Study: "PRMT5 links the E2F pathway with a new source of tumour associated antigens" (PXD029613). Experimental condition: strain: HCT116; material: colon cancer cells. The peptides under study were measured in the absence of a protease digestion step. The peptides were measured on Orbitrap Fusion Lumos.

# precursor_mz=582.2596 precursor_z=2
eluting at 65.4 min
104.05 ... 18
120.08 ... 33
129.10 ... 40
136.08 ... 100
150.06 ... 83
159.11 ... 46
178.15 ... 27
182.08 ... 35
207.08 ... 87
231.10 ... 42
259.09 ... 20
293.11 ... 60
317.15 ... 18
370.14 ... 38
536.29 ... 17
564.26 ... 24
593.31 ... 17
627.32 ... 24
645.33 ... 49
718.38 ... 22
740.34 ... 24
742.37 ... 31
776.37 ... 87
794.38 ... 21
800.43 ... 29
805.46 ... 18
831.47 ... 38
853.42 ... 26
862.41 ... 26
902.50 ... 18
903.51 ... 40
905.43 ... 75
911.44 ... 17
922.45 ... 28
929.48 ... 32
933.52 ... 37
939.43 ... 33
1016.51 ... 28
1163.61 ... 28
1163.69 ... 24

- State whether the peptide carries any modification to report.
  No, there is none to report.

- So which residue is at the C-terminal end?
  The residue is methionine (M).

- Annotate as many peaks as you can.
  immonium M (104.05) | immonium Y (136.08) | y1 (150.06) | y2 (207.08) | a2 (231.10) | b2 (259.09) | internal-EY (293.11) | y3 (370.14) | internal-YKLM (536.29) | b5-H2O (645.33) | y6 (742.37) | b6-H2O (776.37) | b6 (794.38) | y7 (905.43) | b7-H2O (939.43)

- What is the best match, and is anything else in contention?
  EEYKLMYGM
Assignment confidence: very high

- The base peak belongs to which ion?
  mz=136.08; ion=immonium Y; description=the immonium ion of tyrosine

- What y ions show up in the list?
  y1, y2, y3, y6 and y7.

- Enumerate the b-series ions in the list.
  b2 and b6.

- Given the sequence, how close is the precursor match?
  From the calculated m/z, 582.2592, an error of +0.7 ppm follows.